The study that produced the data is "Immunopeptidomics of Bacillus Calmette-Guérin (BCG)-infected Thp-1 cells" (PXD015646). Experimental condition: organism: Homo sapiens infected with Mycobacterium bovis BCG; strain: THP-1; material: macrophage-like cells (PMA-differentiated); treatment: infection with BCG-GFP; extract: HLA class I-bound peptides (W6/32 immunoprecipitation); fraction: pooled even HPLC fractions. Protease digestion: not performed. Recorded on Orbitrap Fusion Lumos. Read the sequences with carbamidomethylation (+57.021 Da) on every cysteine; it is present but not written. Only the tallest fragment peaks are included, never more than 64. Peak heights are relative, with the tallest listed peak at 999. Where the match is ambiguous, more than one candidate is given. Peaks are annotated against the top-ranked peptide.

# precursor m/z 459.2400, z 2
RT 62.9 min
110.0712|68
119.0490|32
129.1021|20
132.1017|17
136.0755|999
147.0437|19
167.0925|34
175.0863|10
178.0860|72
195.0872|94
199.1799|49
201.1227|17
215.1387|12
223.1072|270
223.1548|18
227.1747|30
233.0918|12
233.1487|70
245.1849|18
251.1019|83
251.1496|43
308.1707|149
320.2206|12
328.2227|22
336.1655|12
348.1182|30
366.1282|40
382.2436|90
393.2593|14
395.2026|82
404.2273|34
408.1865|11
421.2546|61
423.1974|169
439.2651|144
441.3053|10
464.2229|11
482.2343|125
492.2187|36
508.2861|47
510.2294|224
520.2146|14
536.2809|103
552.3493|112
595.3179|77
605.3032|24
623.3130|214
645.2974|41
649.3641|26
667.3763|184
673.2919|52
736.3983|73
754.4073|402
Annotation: immonium H at 110.0712; y1 at 132.1017; immonium Y at 136.0755; internal GH-CO at 167.0925; internal GH at 195.0872; a2 at 223.1072; internal HL-CO at 223.1548; y2-H2O at 227.1747; b2-H2O at 233.0918; y2 at 245.1849; b2 at 251.1019; internal HL at 251.1496; internal IGH at 308.1707; b3-H2O at 348.1182; b3 at 366.1282; y3 at 382.2436; y4-H2O at 421.2546; internal DIGH at 423.1974; y4 at 439.2651; y5 at 552.3493; a6 at 645.2974; y6-H2O at 649.3641; y6 at 667.3763; b6 at 673.2919; y7-H2O at 736.3983; y7 at 754.4073
Suggested sequence: YSDIGHLL
Probability correct: 0.99
Modifications: none
Formula: C42H64N10O13
Backbone bonds with an ion: 7 of 7
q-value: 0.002
Precursor neutral mass: 916.465 Da
Order not fixed by the main ion series: none